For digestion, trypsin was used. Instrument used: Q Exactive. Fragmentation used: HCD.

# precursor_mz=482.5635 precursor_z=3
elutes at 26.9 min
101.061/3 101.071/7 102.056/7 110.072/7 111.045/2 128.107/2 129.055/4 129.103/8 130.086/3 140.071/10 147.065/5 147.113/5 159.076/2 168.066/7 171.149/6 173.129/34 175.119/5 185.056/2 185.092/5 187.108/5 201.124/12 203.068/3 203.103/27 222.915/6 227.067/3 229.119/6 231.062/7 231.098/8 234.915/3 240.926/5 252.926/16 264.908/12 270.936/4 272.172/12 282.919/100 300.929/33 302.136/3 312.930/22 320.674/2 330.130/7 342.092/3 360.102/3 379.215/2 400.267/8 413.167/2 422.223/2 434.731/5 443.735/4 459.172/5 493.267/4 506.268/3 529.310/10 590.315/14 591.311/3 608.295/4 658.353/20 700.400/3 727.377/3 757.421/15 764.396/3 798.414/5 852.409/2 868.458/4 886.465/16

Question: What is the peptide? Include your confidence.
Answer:
1) TEDDVEVEEKPR (very strong)

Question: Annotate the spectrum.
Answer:
  102.06 E immonium
  175.12 y1
  203.10 a2
  231.10 b2
  272.17 y2
  320.67 y5-H2O^2
  330.13 internal-DDV
  342.09 internal-EDD-H2O
  360.10 internal-EDD
  379.22 y6^2
  400.27 y3
  434.73 y7-H2O^2
  443.74 y7^2
  459.17 internal-EDDV
  493.27 y8^2
  529.31 y4
  608.30 y10^2
  658.35 y5
  757.42 y6
  868.46 y7-H2O
  886.47 y7

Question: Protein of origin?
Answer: Very-long-chain (3R)-3-hydroxyacyl-CoA dehydratase (Hacd2, Q8SYI0), residues 111 to 122.

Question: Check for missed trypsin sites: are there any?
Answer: No, none.

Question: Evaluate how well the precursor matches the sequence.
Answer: Calculated m/z 482.5633 implies an error of +0.3 ppm.